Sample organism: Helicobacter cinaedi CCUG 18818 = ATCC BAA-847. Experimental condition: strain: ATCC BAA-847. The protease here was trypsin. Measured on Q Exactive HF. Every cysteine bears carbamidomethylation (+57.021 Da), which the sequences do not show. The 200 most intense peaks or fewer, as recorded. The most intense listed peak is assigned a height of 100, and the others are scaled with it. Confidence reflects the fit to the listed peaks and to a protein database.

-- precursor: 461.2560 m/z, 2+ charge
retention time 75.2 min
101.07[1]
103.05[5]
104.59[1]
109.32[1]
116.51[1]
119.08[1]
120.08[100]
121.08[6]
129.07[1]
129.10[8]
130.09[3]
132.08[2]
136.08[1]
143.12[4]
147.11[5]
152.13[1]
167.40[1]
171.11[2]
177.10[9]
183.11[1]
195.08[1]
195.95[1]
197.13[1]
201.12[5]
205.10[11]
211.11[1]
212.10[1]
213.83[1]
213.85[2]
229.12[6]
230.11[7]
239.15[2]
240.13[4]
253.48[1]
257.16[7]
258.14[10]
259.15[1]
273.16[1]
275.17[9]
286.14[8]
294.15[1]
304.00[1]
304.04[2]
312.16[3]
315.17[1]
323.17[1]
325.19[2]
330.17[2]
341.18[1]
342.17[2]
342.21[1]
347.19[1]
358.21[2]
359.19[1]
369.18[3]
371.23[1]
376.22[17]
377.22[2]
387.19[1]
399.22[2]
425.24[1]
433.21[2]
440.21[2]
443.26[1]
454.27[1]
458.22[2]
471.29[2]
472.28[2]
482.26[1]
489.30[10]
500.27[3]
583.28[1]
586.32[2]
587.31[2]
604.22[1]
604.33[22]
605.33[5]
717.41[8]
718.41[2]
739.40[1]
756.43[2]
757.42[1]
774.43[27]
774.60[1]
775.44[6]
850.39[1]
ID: FGIDLTQK (prob. 0.99)
Formula: C42H68N10O13
Mass error: +0.8 ppm
Intensity explained: 84%
Source protein: Chaperone protein ClpB (clpA, A0AAI8MLV8)
Protein positions: 164-171
Observed mass: 920.497 Da
Residues the ladder does not order: none
Marked peaks: immonium Q 101.07 | immonium F 120.08 | immonium F M+1 121.08 | y1-H2O 129.10 | y1-NH3 130.09 | internal GI-CO 143.12 | y1 147.11 | internal GI 171.11 | a2 177.10 | internal ID-CO 201.12 | b2 205.10 | internal TQ-H2O 212.10 | internal ID 229.12 | internal TQ 230.11 | y2-H2O 257.16 | y2-NH3 258.14 | y2-NH3 M+1 259.15 | y2 275.17 | internal GID 286.14 | internal DLT-H2O 312.16 | internal DLT 330.17 | y3-H2O 358.21 | y3-NH3 359.19 | y3 376.22 | y3 M+1 377.22 | internal GIDL 399.22 | b4 433.21 | internal DLTQ 458.22 | y4-H2O 471.29 | y4 489.30 | y5-H2O 586.32 | y5-NH3 587.31 | y5 604.33 | y5 M+1 605.33 | y6 717.41 | y6 M+1 718.41 | y7-H2O 756.43 | y7 774.43 | y7 M+1 775.44